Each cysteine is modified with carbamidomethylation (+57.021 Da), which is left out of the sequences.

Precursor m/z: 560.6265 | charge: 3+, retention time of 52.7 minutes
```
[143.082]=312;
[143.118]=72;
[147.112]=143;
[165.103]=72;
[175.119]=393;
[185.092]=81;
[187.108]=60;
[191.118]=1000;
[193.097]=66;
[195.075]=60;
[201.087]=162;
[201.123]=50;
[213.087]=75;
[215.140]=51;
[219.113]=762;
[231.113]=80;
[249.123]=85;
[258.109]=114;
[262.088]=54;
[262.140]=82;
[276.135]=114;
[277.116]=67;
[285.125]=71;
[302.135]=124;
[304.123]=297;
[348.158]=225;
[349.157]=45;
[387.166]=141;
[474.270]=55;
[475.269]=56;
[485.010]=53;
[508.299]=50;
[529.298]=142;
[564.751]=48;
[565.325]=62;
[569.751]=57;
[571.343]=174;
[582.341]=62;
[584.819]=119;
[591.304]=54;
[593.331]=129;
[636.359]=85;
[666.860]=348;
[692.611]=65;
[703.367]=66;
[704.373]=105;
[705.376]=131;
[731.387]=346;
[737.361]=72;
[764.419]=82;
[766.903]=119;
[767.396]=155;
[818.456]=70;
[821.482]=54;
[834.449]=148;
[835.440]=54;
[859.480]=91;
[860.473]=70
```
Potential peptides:
1. FAEFQYLQAGPPRR (confidence 99%)
Molecular formula: C78H114N22O20
Monoisotopic mass: 1678.8580 Da
Precursor error: -0.2 ppm
Bond coverage: 7 of 13
Protein match: Cell cycle and apoptosis regulator 2 (CCAR2, A0AAA9T525)
Location: 405-418
Protein's organism: Bos taurus
Annotation: 175.119 y1, 191.118 a2, 201.087 AE internal, 219.113 b2, 249.123 EF-CO internal, 276.135 FQ internal, 277.116 EF internal, 348.158 b3, 508.299 y4-NH3, 529.298 y9++, 565.325 y5-NH3, 582.341 y5, 584.819 y10-NH3++, 593.331 y10++, 636.359 y6-NH3, 666.860 y11++, 731.387 y12++, 764.419 y7-NH3, 766.903 y13++

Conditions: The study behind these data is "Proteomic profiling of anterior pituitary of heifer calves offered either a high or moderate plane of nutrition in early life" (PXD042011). Sample from Bos taurus. Recorded for this sample: material: anterior pituitary; time: 21 weeks of age. Cleavage enzyme: trypsin. Fragmentation by HCD; spectra measured on Q Exactive HF.